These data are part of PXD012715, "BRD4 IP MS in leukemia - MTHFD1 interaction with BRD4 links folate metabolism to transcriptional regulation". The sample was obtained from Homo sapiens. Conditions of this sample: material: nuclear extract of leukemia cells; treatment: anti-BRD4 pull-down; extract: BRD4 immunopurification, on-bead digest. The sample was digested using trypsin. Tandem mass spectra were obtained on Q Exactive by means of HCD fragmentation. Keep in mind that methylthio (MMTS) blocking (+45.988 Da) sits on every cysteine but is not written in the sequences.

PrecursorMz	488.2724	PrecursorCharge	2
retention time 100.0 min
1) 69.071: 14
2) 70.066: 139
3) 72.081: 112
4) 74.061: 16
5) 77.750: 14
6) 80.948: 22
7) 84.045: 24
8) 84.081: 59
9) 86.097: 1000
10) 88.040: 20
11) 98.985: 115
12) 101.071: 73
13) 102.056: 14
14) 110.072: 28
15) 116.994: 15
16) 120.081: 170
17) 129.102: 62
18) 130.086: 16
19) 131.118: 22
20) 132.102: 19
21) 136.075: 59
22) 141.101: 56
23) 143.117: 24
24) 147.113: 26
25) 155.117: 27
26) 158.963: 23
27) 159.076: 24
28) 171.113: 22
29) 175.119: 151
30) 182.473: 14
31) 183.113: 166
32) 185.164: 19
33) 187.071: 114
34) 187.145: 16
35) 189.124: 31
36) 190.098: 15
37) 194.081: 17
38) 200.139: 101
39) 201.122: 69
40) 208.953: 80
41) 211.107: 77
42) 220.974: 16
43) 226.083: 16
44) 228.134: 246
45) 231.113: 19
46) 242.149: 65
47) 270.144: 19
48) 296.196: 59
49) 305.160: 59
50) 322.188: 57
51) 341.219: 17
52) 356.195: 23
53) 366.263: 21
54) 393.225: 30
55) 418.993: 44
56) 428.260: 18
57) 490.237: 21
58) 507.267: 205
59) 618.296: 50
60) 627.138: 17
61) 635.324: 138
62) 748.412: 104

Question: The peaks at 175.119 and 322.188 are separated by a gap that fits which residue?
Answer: A residue mass of 147.068, that of phenylalanine (F), matches the observed gap of 147.069.

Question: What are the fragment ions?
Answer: imm. Q-NH3 at 84.05; imm. L/I at 86.10; imm. Q at 101.07; imm. F at 120.08; y1 at 175.12; a2 at 200.14; b2-NH3 at 211.11; b2 at 228.13; LQ internal at 242.15; y2-NH3 at 305.16; y2 at 322.19; b3 at 341.22; NLQ internal at 356.20; y3 at 393.23; y4-NH3 at 490.24; y4 at 507.27; y5-NH3 at 618.30; y5 at 635.32; y6 at 748.41

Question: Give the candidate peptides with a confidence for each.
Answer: LNLQNAFR
How sure: 99%